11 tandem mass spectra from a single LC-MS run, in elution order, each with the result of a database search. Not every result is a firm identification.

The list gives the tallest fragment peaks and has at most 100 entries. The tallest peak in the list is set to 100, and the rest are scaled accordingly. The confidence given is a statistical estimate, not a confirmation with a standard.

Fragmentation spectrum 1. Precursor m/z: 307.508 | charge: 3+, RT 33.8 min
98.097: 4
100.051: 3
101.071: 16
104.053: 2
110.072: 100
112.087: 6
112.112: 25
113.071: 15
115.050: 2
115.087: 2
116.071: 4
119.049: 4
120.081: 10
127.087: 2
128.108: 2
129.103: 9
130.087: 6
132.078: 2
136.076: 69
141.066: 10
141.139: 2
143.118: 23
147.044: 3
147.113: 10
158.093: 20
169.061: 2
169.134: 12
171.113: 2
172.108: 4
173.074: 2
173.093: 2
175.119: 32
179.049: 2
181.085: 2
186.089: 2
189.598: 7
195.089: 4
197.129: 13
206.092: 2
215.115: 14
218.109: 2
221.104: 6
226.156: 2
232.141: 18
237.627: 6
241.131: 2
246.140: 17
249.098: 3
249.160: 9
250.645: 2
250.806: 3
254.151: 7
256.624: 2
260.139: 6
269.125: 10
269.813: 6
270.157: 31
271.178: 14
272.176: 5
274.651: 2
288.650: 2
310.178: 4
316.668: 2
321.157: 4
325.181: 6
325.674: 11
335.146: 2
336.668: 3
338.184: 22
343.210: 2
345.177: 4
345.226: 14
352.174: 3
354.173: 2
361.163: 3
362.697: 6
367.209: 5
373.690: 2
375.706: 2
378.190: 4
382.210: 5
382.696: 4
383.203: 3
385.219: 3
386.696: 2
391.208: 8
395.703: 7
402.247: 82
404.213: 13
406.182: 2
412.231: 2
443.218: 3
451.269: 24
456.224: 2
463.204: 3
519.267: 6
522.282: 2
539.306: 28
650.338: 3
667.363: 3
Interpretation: (+26.02)-LGGQHGIGR
How sure: very likely
Observed mass: 919.502 Da
Fragment annotation: 101.071 imm. Q | 110.072 imm. H | 112.087 imm. R-NH3 | 112.112 a1 | 115.050 GG internal | 143.118 GI-CO internal | 158.093 y1-NH3 | 169.134 a2 | 171.113 GI internal | 175.119 y1 | 186.089 GQ internal | 195.089 HG internal | 197.129 b2 | 215.115 y2-NH3 | 226.156 a3 | 232.141 y2 | 254.151 b3 | 260.139 b5++ | 270.157 y5++ | 288.650 b6++ | 325.674 y6-NH3++ | 345.226 y3 | 362.697 y7++ | 382.210 b4 | 382.696 y8-NH3++ | 385.219 y4-NH3 | 391.208 y8++ | 402.247 y4 | 519.267 b5 | 522.282 y5-NH3 | 539.306 y5 | 650.338 y6-NH3 | 667.363 y6

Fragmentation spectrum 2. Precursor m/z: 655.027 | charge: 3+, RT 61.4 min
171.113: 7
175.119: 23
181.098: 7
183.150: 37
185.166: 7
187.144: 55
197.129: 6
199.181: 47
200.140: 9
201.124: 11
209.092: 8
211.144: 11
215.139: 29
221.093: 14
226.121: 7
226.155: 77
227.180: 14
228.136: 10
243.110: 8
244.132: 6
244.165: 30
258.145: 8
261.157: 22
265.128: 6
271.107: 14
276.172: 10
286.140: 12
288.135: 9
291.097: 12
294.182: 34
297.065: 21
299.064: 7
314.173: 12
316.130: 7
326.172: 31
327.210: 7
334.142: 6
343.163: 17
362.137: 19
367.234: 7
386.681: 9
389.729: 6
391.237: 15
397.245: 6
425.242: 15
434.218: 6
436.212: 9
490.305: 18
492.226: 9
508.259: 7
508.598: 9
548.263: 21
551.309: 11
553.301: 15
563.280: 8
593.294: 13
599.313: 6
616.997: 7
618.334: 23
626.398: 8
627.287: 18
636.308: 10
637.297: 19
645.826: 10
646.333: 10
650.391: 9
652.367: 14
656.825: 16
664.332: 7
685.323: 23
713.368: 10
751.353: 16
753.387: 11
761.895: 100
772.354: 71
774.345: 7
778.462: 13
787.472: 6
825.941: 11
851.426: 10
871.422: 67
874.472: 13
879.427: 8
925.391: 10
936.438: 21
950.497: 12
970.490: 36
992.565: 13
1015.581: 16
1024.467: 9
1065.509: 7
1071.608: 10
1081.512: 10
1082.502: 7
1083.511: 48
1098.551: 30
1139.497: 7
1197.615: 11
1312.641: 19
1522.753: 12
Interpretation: ITPKPIDVQVVSHNMQR as its M+1 isotope
How sure: near certain
Chemical formula: C85H144N26O25S
Observed mass: 1962.059 Da (M+1 peak)
Fragment annotation: 175.119 y1 | 183.150 PI-CO internal | 187.144 a2 | 197.129 b2-H2O | 200.140 VQ-CO internal | 211.144 PI internal | 215.139 b2 | 226.155 PK internal | 228.136 VQ internal | 294.182 b3-H2O | 326.172 PID internal | 343.163 y5++ | 386.681 y6++ | 425.242 PIDV internal | 434.218 y3 | 436.212 y7++ | 548.263 y4 | 553.301 PIDVQ internal | 599.313 y10++ | 616.997 y16+++ | 650.391 PKPIDV internal | 652.367 PIDVQV internal | 656.825 y11++ | 685.323 y5 | 713.368 y12++ | 753.387 y13-NH3++ | 761.895 y13++ | 772.354 y6 | 825.941 y14++ | 871.422 y7 | 874.472 y15++ | 970.490 y8 | 1098.551 y9 | 1197.615 y10 | 1312.641 y11

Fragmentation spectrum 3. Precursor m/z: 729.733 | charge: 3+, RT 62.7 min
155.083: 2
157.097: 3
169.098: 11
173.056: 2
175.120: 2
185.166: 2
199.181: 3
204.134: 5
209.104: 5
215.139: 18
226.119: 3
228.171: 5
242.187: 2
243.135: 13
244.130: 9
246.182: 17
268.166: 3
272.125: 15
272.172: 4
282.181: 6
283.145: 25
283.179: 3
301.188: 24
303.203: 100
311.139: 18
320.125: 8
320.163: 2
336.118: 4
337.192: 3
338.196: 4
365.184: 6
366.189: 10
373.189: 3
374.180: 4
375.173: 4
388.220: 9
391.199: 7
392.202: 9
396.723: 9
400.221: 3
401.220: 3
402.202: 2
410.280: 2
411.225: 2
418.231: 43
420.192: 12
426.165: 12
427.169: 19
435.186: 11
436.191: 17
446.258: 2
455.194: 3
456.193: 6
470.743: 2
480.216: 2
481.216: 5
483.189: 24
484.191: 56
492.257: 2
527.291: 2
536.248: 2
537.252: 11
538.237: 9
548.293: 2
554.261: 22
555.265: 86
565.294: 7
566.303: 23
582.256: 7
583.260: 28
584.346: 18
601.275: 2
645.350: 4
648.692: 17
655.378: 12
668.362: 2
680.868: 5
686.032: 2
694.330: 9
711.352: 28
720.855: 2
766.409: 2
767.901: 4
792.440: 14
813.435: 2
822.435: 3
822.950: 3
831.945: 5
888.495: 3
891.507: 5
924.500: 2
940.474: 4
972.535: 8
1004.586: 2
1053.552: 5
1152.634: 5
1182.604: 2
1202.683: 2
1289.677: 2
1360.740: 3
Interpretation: IEPALKEENSALVHAPVSPGK as its M+1 isotope
How sure: near certain
Chemical formula: C97H160N26O31
Observed mass: 2186.177 Da (M+1 peak)
Fragment annotation: 204.134 y2 | 215.139 a2 | 243.135 b2 | 283.179 y3-H2O | 301.188 y3 | 388.220 y4 | 396.723 y8++ | 411.225 b4 | 446.258 y9++ | 584.346 y6 | 648.692 y19+++ | 655.378 y7 | 766.409 b14++ | 767.901 y15++ | 792.440 y8 | 831.945 y16++ | 888.495 y17++ | 891.507 y9 | 972.535 y19++ | 1004.586 y10 | 1182.604 b11

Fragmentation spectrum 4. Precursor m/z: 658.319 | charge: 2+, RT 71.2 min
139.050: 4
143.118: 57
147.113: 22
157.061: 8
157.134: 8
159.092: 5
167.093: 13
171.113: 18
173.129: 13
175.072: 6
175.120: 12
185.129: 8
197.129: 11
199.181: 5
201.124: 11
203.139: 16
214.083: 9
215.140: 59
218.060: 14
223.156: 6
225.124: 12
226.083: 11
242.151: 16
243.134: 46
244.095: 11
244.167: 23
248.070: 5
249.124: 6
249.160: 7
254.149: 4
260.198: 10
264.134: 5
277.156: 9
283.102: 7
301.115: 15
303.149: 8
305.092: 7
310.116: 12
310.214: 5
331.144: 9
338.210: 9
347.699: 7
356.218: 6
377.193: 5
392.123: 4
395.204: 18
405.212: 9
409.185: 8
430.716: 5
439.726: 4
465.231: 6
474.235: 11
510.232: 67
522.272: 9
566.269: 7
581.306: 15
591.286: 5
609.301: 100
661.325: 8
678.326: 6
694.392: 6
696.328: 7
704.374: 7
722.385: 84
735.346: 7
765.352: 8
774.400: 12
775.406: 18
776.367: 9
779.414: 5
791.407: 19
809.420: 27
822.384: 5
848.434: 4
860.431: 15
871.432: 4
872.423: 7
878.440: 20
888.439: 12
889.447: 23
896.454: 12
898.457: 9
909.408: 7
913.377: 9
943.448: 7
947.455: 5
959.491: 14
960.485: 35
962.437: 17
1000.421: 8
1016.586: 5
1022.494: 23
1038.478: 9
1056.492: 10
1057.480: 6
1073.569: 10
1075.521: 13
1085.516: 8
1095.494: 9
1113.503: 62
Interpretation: SIH(+57.02)DVISSC(+57.02)GIA
How sure: toss-up
Not ruled out: (+57.02)-SIHDVISSC(+57.02)GIA - long shot
The peaks do not settle the modification site.
Observed mass: 1314.623 Da
Fragment annotation (best match): 173.129 a2 | 185.129 y2-H2O | 201.124 b2 | 203.139 y2 | 242.151 y3-H2O | 305.092 SC(+57.02)G internal | 331.144 C(+57.02)GI internal | 377.193 b3-H2O | 392.123 SSC(+57.02)G internal | 395.204 b3 | 405.212 b7++ | 409.185 H(+57.02)DV internal | 439.726 b8-H2O++ | 510.232 b4 | 522.272 IH(+57.02)DV internal | 581.306 a5 | 591.286 b5-H2O | 609.301 b5 | 694.392 a6 | 704.374 b6-H2O | 722.385 b6 | 791.407 b7-H2O | 809.420 b7 | 878.440 b8-H2O | 896.454 b8 | 1038.478 b9-H2O | 1095.494 b10-H2O | 1113.503 b10

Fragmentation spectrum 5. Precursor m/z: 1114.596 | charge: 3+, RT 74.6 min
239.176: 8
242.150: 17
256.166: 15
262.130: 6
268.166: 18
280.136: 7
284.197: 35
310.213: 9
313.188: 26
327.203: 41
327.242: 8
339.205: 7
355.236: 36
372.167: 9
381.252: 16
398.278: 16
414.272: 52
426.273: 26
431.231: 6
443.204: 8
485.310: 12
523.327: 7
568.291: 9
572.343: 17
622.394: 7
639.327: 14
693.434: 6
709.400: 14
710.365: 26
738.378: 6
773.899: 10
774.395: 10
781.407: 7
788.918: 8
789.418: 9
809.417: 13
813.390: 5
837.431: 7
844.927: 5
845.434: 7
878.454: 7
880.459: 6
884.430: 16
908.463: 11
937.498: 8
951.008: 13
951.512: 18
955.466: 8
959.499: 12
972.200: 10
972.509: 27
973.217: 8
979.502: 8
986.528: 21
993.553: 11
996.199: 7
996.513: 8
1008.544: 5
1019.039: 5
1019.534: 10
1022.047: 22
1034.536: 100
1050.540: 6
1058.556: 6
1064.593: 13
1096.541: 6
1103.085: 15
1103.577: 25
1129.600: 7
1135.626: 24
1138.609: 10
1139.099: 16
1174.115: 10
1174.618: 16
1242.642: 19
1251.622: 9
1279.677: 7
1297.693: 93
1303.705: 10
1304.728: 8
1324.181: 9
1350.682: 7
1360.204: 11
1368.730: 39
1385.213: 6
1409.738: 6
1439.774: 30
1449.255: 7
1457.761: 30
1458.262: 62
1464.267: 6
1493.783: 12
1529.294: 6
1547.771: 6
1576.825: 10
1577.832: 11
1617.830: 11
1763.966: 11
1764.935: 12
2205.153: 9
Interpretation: LAVAAPVAYHAAPAPVTYHAAPAAVSYHSAPVAK as its M+2 isotope
How sure: near certain
Chemical formula: C156H235N41O41
Observed mass: 3340.766 Da (M+2 peak)
Fragment annotation: 242.150 AVA internal | 268.166 APV internal | 284.197 b3 | 313.188 AVAA internal | 327.242 a4 | 339.205 VAAP internal | 355.236 b4 | 372.167 AYH internal | 398.278 a5 | 414.272 y4 | 426.273 b5 | 431.231 PVAY internal | 443.204 AYHA internal | 485.310 y5 | 523.327 b6 | 568.291 PVAYH internal | 572.343 y6 | 622.394 b7 | 639.327 PVAYHA internal | 693.434 b8 | 709.400 y7 | 788.918 y16++ | 789.418 y16++ isotope | 951.008 b19++ | 951.512 b19++ isotope | 959.499 y9 | 986.528 b20++ | 993.553 b10 | 1019.039 y20++ | 1019.534 y31+++ | 1022.047 b21++ | 1058.556 y10 | 1064.593 b11 | 1103.085 y22++ | 1129.600 y11 | 1135.626 b12 | 1138.609 y23++ | 1174.115 y24++ | 1174.618 y24++ isotope | 1242.642 y25++ | 1279.677 y13-H2O | 1297.693 y13 | 1303.705 b14 | 1324.181 y26++ | 1350.682 y27-H2O++ | 1368.730 y14 | 1439.774 y15 | 1449.255 y29-NH3++ | 1457.761 y29++ | 1458.262 y29++ isotope | 1576.825 y16 | 1577.832 y16 isotope | 1763.966 b18 | 2205.153 y22

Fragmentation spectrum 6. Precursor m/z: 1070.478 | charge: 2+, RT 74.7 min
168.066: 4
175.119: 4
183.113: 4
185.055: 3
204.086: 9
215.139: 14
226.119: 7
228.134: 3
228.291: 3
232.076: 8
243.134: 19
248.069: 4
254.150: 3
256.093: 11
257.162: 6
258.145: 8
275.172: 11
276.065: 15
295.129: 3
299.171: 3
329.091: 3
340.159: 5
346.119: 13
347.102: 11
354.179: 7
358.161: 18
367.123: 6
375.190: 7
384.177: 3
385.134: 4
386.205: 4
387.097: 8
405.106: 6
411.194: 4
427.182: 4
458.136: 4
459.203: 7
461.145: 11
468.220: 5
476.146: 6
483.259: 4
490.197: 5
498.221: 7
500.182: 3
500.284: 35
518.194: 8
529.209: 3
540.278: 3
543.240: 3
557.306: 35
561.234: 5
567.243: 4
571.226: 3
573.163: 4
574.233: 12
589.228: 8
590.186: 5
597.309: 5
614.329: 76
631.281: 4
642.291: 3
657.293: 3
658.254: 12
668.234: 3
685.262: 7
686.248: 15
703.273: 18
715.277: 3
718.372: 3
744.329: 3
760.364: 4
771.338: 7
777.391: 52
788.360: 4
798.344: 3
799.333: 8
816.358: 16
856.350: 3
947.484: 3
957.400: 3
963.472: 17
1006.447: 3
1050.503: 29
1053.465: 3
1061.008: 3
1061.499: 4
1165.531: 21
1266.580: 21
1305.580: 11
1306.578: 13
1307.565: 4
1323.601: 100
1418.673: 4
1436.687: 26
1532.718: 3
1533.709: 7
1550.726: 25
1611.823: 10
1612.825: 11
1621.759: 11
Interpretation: LEDC(+57.02)ANLGTDSWYGGPQQK as its M+1 isotope
How sure: near certain
Chemical formula: C91H135N25O33S
Observed mass: 2138.941 Da (M+1 peak)
Fragment annotation: 215.139 a2 | 226.119 PQ internal | 228.134 NL internal | 232.076 C(+57.02)A internal | 243.134 b2 | 248.069 DC(+57.02)-CO internal | 257.162 y2-H2O | 258.145 y2-NH3 | 275.172 y2 | 276.065 DC(+57.02) internal | 299.171 ANL internal | 346.119 C(+57.02)AN internal | 347.102 DC(+57.02)A internal | 354.179 PQQ internal | 358.161 b3 | 386.205 y3-NH3 | 387.097 EDC(+57.02)-H2O internal | 405.106 EDC(+57.02) internal | 459.203 C(+57.02)ANL internal | 461.145 DC(+57.02)AN internal | 476.146 EDC(+57.02)A internal | 483.259 y4-NH3 | 490.197 a4 | 500.182 b4-H2O | 500.284 y4 | 518.194 b4 | 540.278 y5-NH3 | 557.306 y5 | 561.234 a5 | 589.228 b5 | 614.329 y6 | 685.262 b6-H2O | 686.248 b6-NH3 | 703.273 b6 | 760.364 y7-NH3 | 777.391 y7 | 788.360 a7 | 798.344 b7-H2O | 799.333 b7-NH3 | 816.358 b7 | 856.350 b8-NH3 | 957.400 b9-NH3 | 963.472 y8 | 1050.503 y9 | 1165.531 y10 | 1266.580 y11 | 1305.580 y12-H2O | 1306.578 y12-NH3 | 1323.601 y12 | 1418.673 y13-H2O | 1436.687 y13 | 1532.718 y14-H2O | 1533.709 y14-NH3 | 1550.726 y14 | 1621.759 y15

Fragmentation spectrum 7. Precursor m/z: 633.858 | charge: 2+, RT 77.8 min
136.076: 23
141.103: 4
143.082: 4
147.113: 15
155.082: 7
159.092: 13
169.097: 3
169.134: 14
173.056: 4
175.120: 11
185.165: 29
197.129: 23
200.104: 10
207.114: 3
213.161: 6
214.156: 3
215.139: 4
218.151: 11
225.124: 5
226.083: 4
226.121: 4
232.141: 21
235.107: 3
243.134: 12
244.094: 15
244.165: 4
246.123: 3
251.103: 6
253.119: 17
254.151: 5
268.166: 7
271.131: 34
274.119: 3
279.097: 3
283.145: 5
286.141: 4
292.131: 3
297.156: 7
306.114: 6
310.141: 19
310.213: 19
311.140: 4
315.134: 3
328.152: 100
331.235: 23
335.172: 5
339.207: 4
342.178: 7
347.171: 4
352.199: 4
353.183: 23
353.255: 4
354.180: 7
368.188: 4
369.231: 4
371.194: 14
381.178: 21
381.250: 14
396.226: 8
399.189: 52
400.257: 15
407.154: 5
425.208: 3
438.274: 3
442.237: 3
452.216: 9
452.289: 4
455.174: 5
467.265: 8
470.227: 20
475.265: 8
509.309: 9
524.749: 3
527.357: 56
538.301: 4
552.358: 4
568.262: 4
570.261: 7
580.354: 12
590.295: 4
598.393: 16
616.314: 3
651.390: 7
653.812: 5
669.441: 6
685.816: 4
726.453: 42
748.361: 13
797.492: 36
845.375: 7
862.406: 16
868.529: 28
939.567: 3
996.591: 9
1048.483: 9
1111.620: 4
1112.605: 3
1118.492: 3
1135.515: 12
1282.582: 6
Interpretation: (+42.01)-LDGAAAGAAPVLAK
How sure: very likely
Chemical formula: C56H95N15O18
Observed mass: 1265.701 Da
Fragment annotation: 141.103 AP-CO internal | 143.082 AA internal | 147.113 y1 | 169.097 AP internal | 169.134 PV-CO internal | 173.056 DG internal | 185.165 VL-CO internal | 197.129 PV internal | 200.104 GAA internal | 213.161 VL internal | 218.151 y2 | 243.134 a2 | 244.094 DGA internal | 253.119 b2-H2O | 268.166 APV internal | 271.131 b2 | 297.156 GAAP internal | 310.141 b3-H2O | 310.213 PVL internal | 315.134 DGAA internal | 328.152 b3 | 331.235 y3 | 339.207 AAPV internal | 371.194 a4 | 381.178 b4-H2O | 381.250 APVL internal | 399.189 b4 | 452.216 b5-H2O | 470.227 b5 | 527.357 y5 | 598.393 y6 | 726.453 y8 | 797.492 y9 | 868.529 y10 | 939.567 y11 | 996.591 y12 | 1111.620 y13

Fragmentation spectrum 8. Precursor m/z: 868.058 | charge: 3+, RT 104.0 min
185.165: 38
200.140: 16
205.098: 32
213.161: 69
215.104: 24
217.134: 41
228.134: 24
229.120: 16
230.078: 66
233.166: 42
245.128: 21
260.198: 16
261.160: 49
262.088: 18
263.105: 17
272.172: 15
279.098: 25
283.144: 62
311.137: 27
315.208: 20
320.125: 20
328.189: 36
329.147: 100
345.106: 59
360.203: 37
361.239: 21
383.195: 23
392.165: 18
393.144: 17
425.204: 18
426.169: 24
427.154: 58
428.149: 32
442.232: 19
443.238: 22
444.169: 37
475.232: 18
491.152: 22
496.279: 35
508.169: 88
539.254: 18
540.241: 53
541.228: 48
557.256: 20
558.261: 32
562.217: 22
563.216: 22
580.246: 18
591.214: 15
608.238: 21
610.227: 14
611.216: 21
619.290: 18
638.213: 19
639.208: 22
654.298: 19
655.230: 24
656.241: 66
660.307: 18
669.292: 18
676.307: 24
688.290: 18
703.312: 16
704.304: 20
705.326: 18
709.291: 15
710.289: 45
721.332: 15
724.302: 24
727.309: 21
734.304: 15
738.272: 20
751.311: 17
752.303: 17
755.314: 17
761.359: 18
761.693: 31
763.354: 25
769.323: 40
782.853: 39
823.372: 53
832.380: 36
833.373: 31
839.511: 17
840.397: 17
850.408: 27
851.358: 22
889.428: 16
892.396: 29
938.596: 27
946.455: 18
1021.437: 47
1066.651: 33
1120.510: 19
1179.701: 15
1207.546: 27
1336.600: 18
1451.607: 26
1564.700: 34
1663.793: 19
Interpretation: GFDPFM(+15.99)NLVLDESVEEC(+57.02)KDGQR as its M+1 isotope
How sure: toss-up
Not ruled out: GFDPFM(+15.99)N(+0.98)LVLDESVEEC(+57.02)KDGQR - long shot; GFDP(+15.99)FMNLVLDESVEEC(+57.02)KDGQR as its M+1 isotope - long shot
Observed mass: 2601.152 Da (M+1 peak)
Fragment annotation (best match): 205.098 b2 | 320.125 b3 | 360.203 y3 | 475.232 y4 | 761.359 y19+++ | 761.693 y19+++ isotope | 763.354 y6 | 782.853 y13++ | 823.372 y14-H2O++ | 832.380 y14++ | 892.396 y7 | 1021.437 y8 | 1120.510 y9 | 1207.546 y10 | 1336.600 y11 | 1451.607 y12 | 1564.700 y13

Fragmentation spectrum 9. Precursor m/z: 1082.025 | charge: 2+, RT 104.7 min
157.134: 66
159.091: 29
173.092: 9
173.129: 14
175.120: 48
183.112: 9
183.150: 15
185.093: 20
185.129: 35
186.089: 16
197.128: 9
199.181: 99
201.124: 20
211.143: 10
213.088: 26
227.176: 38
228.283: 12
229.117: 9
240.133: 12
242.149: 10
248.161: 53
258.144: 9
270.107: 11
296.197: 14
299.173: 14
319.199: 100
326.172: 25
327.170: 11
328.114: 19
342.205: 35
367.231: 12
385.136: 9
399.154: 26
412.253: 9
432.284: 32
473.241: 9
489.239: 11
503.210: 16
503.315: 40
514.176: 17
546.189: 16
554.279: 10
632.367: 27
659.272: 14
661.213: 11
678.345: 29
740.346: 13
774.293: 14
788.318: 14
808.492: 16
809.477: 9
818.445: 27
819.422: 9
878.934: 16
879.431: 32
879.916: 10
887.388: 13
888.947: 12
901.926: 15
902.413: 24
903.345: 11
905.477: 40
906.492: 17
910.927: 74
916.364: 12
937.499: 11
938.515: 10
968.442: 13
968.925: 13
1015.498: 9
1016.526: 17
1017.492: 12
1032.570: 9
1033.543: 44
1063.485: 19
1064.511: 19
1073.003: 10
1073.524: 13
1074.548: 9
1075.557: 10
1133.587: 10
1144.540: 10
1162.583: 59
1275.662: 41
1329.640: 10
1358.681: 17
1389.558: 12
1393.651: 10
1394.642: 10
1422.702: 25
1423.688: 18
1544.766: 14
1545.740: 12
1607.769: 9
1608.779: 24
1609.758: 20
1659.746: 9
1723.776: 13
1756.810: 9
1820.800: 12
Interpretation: LIDPDGEM(+15.99)LEQSWEAIATK as its M+1 isotope
How sure: near certain
Chemical formula: C94H148N22O34S
Observed mass: 2162.035 Da (M+1 peak)
Fragment annotation: 157.134 AI-CO internal | 159.091 imm. W | 173.092 AT internal | 185.093 DP-CO internal | 185.129 AI internal | 199.181 a2 | 201.124 ID-CO internal | 213.088 DP internal | 227.176 b2 | 229.117 ID internal | 248.161 y2 | 319.199 y3 | 326.172 IDP internal | 328.114 DPD internal | 342.205 b3 | 385.136 DPDG internal | 399.154 PDGE internal | 432.284 y4 | 503.315 y5 | 546.189 PDGEM(+15.99) internal | 554.279 b5 | 632.367 y6 | 659.272 PDGEM(+15.99)L internal | 740.346 b7 | 818.445 y7 | 887.388 b8 | 901.926 y16-H2O++ | 902.413 y16-NH3++ | 905.477 y8 | 910.927 y16++ | 968.442 y17++ | 1016.526 y9-NH3 | 1033.543 y9 | 1073.003 precursor-NH3++ | 1162.583 y10 | 1275.662 y11 | 1422.702 y12 | 1544.766 y14-CH4SO | 1608.779 y14 | 1659.746 b14 | 1723.776 y15

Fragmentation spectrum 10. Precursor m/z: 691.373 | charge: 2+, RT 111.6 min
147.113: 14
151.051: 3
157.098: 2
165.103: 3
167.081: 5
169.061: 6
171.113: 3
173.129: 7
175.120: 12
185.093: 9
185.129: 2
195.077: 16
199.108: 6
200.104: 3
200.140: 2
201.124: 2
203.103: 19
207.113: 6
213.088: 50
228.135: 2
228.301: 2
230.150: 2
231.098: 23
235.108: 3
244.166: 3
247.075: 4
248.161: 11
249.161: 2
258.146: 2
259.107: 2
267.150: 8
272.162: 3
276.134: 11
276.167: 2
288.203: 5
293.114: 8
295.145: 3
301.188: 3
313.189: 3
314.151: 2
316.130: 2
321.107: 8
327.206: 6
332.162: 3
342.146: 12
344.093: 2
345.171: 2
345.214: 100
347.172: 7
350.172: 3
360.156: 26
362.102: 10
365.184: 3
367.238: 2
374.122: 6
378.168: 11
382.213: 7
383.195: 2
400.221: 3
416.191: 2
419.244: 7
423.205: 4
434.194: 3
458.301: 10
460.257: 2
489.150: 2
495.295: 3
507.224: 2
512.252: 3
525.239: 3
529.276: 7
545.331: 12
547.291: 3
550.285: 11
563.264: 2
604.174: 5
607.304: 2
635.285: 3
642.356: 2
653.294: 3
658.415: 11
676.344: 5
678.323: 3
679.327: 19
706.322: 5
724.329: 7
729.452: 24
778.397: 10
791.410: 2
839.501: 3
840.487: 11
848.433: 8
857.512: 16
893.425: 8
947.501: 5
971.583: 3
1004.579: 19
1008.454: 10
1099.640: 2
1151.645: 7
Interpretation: (+42.01)-TSFFQALSIPTK
How sure: very likely
Chemical formula: C65H100N14O19
Observed mass: 1380.731 Da
Fragment annotation: 147.113 y1 | 171.113 PT-CO internal | 173.129 LS-CO internal | 185.129 AL internal | 199.108 PT internal | 200.104 QA internal | 201.124 LS internal | 203.103 a2 | 207.113 SF-CO internal | 213.088 b2-H2O | 230.150 y2-H2O | 231.098 b2 | 235.108 SF internal | 248.161 y2 | 267.150 FF-CO internal | 272.162 ALS internal | 276.134 FQ internal | 295.145 FF internal | 313.189 QAL internal | 327.206 y3-H2O | 345.214 y3 | 347.172 FQA internal | 350.172 a3 | 360.156 b3-H2O | 378.168 b3 | 400.221 QALS internal | 423.205 FFQ internal | 458.301 y4 | 460.257 FQAL internal | 507.224 b4-H2O | 525.239 b4 | 545.331 y5 | 635.285 b5-H2O | 653.294 b5 | 658.415 y6 | 706.322 b6-H2O | 724.329 b6 | 729.452 y7 | 839.501 y8-H2O | 840.487 y8-NH3 | 857.512 y8 | 1004.579 y9 | 1151.645 y10

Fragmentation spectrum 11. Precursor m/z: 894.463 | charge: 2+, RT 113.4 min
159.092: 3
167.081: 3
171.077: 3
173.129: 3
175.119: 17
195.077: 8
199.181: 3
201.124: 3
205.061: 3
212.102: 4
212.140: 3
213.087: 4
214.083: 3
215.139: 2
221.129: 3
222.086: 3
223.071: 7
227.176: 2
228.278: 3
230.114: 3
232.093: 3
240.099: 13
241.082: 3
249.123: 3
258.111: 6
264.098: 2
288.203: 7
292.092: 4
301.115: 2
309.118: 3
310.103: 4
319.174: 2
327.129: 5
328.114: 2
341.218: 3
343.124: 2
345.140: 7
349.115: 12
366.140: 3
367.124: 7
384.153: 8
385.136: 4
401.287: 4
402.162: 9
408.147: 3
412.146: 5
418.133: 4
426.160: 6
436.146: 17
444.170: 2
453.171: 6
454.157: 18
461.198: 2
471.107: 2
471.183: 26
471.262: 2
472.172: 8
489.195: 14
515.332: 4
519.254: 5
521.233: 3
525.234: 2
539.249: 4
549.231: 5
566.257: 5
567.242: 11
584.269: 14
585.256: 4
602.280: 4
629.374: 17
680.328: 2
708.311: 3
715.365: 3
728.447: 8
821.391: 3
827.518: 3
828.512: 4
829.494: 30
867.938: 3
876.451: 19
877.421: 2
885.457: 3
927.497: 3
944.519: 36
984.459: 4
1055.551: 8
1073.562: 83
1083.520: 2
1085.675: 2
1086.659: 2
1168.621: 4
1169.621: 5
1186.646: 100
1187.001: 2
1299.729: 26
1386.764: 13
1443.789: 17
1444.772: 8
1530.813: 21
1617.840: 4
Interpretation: (+42.01)-QSSGSIIEDTVNNLIR
How sure: very likely
Chemical formula: C74H126N22O29
Observed mass: 1786.911 Da
Fragment annotation: 171.077 b1 | 173.129 SI-CO internal | 175.119 y1 | 199.181 II-CO internal | 201.124 SI internal | 214.083 SSG-H2O internal | 227.176 II internal | 230.114 a2 | 232.093 SSG internal | 240.099 b2-H2O | 241.082 b2-NH3 | 258.111 b2 | 288.203 y2 | 327.129 b3-H2O | 328.114 b3-NH3 | 341.218 NLI internal | 345.140 b3 | 384.153 b4-H2O | 385.136 b4-NH3 | 401.287 y3 | 402.162 b4 | 461.198 a5 | 471.183 b5-H2O | 472.172 b5-NH3 | 489.195 b5 | 515.332 y4 | 584.269 b6-H2O | 585.256 b6-NH3 | 602.280 b6 | 629.374 y5 | 715.365 b7 | 728.447 y6 | 829.494 y7 | 885.457 precursor-H2O++ | 927.497 y8-NH3 | 944.519 y8 | 1055.551 y9-H2O | 1073.562 y9 | 1169.621 y10-NH3 | 1186.646 y10 | 1299.729 y11 | 1386.764 y12 | 1443.789 y13 | 1530.813 y14 | 1617.840 y15

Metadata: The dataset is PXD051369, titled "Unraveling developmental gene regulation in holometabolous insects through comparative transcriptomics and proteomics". The biological material was derived from Bombyx mori. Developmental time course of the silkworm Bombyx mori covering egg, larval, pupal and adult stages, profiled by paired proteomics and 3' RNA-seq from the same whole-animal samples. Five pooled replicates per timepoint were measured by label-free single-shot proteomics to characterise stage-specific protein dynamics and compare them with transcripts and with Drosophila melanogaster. Experimental condition: material: whole animal; time: pupa, day 3 post-pupation; stage: pupa. The protease here was trypsin. Run on Orbitrap Exploris 480, fragmented with HCD.